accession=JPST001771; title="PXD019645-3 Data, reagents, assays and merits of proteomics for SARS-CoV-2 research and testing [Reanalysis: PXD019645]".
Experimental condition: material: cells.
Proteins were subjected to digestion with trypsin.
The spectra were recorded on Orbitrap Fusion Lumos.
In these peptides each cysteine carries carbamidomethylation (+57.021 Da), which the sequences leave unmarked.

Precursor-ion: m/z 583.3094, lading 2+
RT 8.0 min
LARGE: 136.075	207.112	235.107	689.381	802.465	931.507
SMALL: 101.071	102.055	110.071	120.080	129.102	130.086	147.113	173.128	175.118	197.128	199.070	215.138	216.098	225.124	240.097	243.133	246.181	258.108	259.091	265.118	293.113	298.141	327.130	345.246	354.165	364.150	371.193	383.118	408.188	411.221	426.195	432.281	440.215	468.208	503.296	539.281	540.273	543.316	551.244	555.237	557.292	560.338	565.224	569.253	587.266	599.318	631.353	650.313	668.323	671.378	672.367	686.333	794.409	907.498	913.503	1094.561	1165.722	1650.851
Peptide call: AYELEQSVVK
Reliability: 0.99
Modified residues: none | Molecular formula: C52H84N12O18 | Error: +1.4 ppm | Backbone bonds with an ion: 9 of 9 | Precursor neutral mass: 1164.604 Da
Ion assignments:
| m/z | ion |
|---|---|
| 207.11 | a2 |
| 136.08 | imm. Y |
| 931.51 | y8 |
| 802.47 | y7 |
| 235.11 | b2 |
| 689.38 | y6 |
| 560.34 | y5 |
| 432.28 | y4 |
| 913.50 | y8-H2O |
| 364.15 | b3 |
| 147.11 | y1 |
| 293.11 | int YE |
| 246.18 | y2 |
| 265.12 | int YE-CO |
| 243.13 | int EL |
| 130.09 | y1-NH3 |
| 371.19 | int LEQ |
| 543.32 | y5-NH3 |
| 345.25 | y3 |
| 129.10 | y1-H2O |
| 215.14 | int EL-CO |
| 258.11 | int EQ |
| 102.06 | imm. E |
| 240.10 | int EQ-H2O |
| 539.28 | y9-NH3(2+) |
| 225.12 | int EL-H2O |
| 216.10 | int QS |
| 101.07 | imm. Q |
| 1094.56 | y9 |